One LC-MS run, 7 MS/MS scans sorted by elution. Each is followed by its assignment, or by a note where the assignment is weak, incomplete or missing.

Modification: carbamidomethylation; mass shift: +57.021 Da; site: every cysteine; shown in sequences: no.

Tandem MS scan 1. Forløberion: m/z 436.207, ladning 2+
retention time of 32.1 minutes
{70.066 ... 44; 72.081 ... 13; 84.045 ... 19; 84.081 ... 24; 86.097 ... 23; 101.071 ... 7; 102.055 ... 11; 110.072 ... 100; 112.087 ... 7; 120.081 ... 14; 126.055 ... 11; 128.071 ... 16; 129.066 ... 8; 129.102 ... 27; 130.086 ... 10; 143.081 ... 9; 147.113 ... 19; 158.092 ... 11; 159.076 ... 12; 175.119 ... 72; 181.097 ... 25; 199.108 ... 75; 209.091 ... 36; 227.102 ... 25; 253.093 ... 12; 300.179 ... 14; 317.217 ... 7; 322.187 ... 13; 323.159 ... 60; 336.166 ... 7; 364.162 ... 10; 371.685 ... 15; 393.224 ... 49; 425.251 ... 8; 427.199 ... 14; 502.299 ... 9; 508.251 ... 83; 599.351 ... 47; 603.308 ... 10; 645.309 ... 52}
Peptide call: [Delta:H(2)C(2)]-EAHDAFR, probability 35%
Fragment ions: H immonium (110.07); y4 (508.25); a2 (199.11); y1 (175.12); y5^2 (323.16); y5 (645.31); y3 (393.22); b2-H2O (209.09); b2 (227.10); E-H2O immonium (84.05); a1 (128.07); F immonium (120.08); p-H2O^2 (427.20); y2 (322.19); HD internal (253.09); y1-NH3 (158.09); E immonium (102.06); b3 (364.16); R-NH3 immonium (112.09); a3 (336.17)

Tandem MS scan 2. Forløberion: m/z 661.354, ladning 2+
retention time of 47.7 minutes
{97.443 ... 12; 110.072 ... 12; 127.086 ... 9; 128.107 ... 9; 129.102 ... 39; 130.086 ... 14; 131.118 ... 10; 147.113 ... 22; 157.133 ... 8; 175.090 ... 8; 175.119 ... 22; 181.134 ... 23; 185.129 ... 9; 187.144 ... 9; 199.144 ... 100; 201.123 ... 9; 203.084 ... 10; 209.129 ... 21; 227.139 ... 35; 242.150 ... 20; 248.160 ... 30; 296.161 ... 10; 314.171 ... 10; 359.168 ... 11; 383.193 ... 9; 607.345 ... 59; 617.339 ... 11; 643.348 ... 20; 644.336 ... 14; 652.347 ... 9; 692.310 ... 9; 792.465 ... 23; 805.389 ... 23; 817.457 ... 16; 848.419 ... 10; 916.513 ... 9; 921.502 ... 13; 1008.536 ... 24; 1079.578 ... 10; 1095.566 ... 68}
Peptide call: [Acetyl]-ALSSEGKPYVTK, probability 80%
Fragment ions: a2 (199.14); y10 (1095.57); y5 (607.35); y1-H2O (129.10); b2 (227.14); y2 (248.16); y9 (1008.54); y7 (792.47); y1 (147.11); b2-H2O (209.13); y1-NH3 (130.09); y8 (921.50); b3-H2O (296.16); b3 (314.17); p-H2O^2 (652.35); b4-H2O (383.19); LS internal (201.12)

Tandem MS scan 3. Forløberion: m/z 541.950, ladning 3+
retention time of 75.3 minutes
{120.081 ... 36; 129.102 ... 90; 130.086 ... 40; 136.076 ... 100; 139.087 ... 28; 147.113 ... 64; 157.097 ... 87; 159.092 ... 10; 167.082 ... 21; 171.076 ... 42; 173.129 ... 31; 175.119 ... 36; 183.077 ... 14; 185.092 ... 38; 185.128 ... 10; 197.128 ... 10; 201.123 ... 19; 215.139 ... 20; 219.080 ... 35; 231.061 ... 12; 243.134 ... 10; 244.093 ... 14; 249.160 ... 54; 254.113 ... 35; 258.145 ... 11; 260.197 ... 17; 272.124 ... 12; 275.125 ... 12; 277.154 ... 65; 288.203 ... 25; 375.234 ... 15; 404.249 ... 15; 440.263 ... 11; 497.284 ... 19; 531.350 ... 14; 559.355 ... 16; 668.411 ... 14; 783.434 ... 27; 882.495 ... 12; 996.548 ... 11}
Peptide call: [Delta:H(2)C(2)]-ASSLNENVDHSALLK, probability 85%
Calculated mass: 1622.8264 Da
Fragment ions: y1-H2O (129.10); a2 (157.10); y1 (147.11); y1-NH3 (130.09); b2 (185.09); b3-H2O (254.11); y7 (783.43); b2-H2O (167.08); y2 (260.20); y5 (531.35); y6 (668.41); b3 (272.12); y9 (996.55)

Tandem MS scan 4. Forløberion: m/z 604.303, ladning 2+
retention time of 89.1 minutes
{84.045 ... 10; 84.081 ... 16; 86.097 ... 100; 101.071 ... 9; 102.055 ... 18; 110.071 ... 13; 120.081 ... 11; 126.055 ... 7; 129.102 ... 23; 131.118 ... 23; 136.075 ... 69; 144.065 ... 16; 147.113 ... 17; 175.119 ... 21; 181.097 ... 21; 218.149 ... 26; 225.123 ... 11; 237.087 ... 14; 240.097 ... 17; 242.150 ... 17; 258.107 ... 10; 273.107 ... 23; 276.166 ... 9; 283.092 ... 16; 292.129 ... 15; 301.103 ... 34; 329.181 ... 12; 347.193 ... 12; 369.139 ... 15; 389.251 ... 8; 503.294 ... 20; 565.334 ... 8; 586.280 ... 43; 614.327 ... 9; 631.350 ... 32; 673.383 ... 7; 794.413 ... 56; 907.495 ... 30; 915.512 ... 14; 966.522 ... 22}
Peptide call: [Acetyl]-EELYQNLTR, probability 80%
Fragment ions: L/I immonium (86.10); Y immonium (136.08); y6 (794.41); b2 (301.10); y5 (631.35); y7 (907.50); a2 (273.11); y1 (175.12); y4 (503.29); E immonium (102.06); a1 (144.07); b2-H2O (283.09); YQ internal (292.13); NLT internal (329.18); E-H2O immonium (84.05); y5-NH3 (614.33); Q immonium (101.07); y2 (276.17); y3 (389.25)

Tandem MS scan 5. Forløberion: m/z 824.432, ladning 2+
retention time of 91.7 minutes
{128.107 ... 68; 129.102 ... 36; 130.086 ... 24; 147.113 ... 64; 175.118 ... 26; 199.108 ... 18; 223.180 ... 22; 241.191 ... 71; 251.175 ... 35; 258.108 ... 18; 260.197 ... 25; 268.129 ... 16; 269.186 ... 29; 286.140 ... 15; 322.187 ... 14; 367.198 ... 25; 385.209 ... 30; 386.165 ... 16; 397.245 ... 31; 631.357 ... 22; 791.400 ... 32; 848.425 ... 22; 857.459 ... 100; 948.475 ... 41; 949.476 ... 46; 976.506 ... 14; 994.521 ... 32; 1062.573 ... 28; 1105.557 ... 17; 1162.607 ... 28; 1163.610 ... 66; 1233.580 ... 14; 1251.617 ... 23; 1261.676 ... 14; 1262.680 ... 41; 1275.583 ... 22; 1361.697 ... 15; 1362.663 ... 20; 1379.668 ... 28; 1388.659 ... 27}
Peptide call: [Acetyl]-LIQEQHPEEELIK, probability 75%
Fragment ions: y7 (857.46); a2 (241.19); a1 (128.11); y1 (147.11); y1-H2O (129.10); b2-H2O (251.18); y8 (994.52); b6 (791.40); b3 (397.25); b2 (269.19); y11 (1379.67); b11 (1388.66); y2 (260.20); y1-NH3 (130.09); y10 (1251.62); b10 (1275.58); y5 (631.36); y11-NH3 (1362.66); QE internal (258.11); y9-NH3 (1105.56); QEQ internal (386.17); y8-H2O (976.51)

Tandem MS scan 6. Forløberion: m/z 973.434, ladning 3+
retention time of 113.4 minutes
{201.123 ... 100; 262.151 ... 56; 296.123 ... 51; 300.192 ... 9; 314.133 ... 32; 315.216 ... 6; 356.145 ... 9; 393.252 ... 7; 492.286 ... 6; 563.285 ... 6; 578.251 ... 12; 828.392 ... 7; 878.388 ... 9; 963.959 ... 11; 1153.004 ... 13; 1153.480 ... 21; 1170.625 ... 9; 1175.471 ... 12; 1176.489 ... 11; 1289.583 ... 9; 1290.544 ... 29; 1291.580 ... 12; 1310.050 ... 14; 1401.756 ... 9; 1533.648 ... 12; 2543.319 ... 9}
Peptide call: unidentified

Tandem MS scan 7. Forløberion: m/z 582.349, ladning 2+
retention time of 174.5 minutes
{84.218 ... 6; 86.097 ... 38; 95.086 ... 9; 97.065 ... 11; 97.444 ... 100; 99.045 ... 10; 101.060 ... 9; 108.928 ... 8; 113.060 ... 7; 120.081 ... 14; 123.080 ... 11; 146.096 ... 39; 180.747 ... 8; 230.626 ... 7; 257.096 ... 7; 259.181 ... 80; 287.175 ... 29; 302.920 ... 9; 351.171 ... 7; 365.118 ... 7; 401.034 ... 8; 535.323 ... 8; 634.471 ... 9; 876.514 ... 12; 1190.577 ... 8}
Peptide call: no reliable match

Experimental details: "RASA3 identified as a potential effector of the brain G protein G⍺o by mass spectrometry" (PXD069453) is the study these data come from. Sampled organism(s): Mus musculus. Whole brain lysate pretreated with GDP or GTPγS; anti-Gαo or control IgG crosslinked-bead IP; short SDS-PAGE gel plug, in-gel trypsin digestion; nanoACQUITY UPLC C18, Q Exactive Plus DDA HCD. Sample details: material: whole brain lysate immunoprecipitate; treatment: control IgG IP; extract: gel plug in-gel tryptic digest. Protein digestion was performed with trypsin. Instrument used: Q Exactive Plus. Fragmentation used: HCD.